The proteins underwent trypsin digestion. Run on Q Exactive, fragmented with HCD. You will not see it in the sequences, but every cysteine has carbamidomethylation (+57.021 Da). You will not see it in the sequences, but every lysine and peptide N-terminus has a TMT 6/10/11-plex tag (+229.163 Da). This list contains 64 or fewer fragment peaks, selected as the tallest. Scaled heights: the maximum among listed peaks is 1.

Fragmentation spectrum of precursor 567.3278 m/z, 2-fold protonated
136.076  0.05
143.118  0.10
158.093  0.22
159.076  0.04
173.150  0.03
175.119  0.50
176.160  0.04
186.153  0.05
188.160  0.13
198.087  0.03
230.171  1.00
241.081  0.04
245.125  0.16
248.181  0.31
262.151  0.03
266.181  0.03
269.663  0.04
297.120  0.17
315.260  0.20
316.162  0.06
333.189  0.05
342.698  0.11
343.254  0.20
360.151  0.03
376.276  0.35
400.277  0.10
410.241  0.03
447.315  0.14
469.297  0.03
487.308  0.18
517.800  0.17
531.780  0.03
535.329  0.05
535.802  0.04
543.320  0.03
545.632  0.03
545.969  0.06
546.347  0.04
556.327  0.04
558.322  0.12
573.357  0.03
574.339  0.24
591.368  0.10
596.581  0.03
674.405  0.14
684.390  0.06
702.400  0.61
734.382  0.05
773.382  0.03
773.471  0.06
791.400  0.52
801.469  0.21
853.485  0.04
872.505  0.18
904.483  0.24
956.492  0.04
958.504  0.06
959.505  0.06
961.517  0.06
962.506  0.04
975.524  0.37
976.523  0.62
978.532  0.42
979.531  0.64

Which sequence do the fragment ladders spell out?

The neutral mass of the precursor (m/z 567.3278, 2+) is 1132.641 Da.

y ladder, starting at 19.018 for water plus a proton, read from the C-terminus:
y1 175.119: +156.101 = R
y2 262.151: +87.032 = S
y3 333.189: +71.038 = A
y ion 734.382: +401.193 = a gap that this step does not resolve
y ion 791.400: +57.018 = G
MH+ minus the last y ion: 342.25 = L/I with the terminal +229.16

From the N-terminus, the b series, with one proton (1.007) as its origin:
b1 343.254: +342.247 = L/I with the terminal +229.16
b2 400.277: +57.023 = G
b3 487.308: +87.031 = S
b4 574.339: +87.031 = S
b5 702.400: +128.061 = Q
b6 801.469: +99.069 = V
b7 872.505: +71.036 = A
Beyond the last b ion, up to the whole peptide (MH+, less water): 243.13 = a gap, perhaps R + S

The matching peptide is LGSSQVASR; 1132.640 Da is its calculated mass. The steps do not tell L from I, so the letters chosen there are not shown by the ladders.

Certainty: firm
Fragment annotation: {"175.119": "y1 +R", "262.151": "y2 +S", "333.189": "y3 +A", "734.382": "y7", "791.400": "y8 +G", "343.254": "b1 +L", "400.277": "b2 +G", "487.308": "b3 +S", "574.339": "b4 +S", "702.400": "b5 +Q", "801.469": "b6 +V", "872.505": "b7 +A", "158.093": "y1-NH3", "245.125": "y2-NH3", "316.162": "y3-NH3", "469.297": "b3-H2O", "556.327": "b4-H2O", "684.390": "b5-H2O", "315.260": "a1", "546.347": "a4", "674.405": "a5", "773.471": "a6", "558.322": "precursor-H2O++", "360.151": "int(GSSQ)", "230.171": "whole tag"}